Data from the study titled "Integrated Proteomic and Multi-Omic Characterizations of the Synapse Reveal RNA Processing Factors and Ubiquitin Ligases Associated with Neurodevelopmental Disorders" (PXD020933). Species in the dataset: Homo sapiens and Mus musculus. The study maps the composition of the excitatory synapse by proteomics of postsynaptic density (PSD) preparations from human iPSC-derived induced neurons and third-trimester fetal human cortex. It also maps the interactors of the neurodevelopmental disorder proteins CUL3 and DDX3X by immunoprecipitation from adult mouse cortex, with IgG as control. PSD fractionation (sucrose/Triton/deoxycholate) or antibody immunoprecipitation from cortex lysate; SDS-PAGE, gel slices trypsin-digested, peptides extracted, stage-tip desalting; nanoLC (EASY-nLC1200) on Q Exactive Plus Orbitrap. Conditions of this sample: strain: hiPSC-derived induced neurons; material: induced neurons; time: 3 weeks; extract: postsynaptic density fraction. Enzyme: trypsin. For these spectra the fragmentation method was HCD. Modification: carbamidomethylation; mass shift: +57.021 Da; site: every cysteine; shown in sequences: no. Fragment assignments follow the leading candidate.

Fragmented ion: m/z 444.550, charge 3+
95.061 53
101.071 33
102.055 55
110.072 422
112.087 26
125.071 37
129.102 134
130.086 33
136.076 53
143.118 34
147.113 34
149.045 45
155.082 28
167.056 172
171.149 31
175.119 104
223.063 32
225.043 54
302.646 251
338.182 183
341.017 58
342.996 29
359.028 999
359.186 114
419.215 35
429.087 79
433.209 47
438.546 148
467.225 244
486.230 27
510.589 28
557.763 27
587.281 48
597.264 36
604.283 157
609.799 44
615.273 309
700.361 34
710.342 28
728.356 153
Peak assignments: 175.119 y1 +R | 338.182 y2 +Y | 467.225 y3 +E | 604.283 y4 +H | 302.646 y4(2+) | 359.186 y5(2+) +I | 609.799 y9(2+) | 486.230 b4 | 615.273 b5 +E | 728.356 b6 +I | 433.209 b7(2+) +H | 557.763 y8-17(2+) | 597.264 b5-18 | 710.342 b6-18 | 587.281 a5 | 700.361 a6 | 438.546 precursor-18(3+) | 102.055 E immonium | 110.072 H immonium | 112.087 R-17 immonium | 136.076 Y immonium
ID: (ac)-ASREEIHEYR
Match confidence: 85%
Other possibilities: nothing close
Mods: acetylation on the N-terminus; Monoisotopic mass: 1330.6266 Da; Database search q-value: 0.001; Measured neutral mass: 1330.628 Da